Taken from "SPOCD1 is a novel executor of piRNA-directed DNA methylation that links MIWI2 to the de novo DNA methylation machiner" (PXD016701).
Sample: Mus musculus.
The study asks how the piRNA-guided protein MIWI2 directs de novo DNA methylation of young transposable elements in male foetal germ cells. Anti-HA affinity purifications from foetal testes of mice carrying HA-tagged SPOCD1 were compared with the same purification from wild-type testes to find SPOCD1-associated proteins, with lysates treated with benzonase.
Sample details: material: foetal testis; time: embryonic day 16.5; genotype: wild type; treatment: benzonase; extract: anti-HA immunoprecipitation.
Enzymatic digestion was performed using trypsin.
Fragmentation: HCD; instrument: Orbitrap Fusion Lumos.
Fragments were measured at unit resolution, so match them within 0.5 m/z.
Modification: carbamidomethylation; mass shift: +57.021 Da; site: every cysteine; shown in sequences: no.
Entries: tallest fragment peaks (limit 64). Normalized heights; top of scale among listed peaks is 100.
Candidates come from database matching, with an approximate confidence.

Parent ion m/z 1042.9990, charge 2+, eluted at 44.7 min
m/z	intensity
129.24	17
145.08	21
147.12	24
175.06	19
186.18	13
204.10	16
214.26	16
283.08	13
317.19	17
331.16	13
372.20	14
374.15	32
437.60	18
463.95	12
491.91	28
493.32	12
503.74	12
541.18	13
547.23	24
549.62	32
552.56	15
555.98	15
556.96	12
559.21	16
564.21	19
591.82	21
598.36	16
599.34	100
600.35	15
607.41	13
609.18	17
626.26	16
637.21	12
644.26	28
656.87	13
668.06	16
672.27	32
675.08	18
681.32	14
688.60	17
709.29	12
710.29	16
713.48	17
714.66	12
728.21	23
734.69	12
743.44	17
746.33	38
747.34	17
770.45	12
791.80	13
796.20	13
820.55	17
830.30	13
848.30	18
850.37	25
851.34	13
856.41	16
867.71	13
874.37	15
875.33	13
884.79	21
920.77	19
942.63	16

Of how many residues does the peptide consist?
Peptide length = 19 residues.

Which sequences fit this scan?
MLEEKDHSASTEQPQGLGK
ID confidence: 0.99

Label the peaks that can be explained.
{"147.12": "y1", "204.10": "y2", "317.19": "y3", "374.15": "b3 or y4", "599.34": "y6", "600.35": "y6 isotope", "746.33": "b6", "747.34": "b6 isotope", "856.41": "y8"}

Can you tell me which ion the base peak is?
The ion y6 gives the peak at m/z 599.34; it corresponds to the last 6 residues (PQGLGK), charge 1+.

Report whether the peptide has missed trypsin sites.
The number of missed sites is 1: after K5.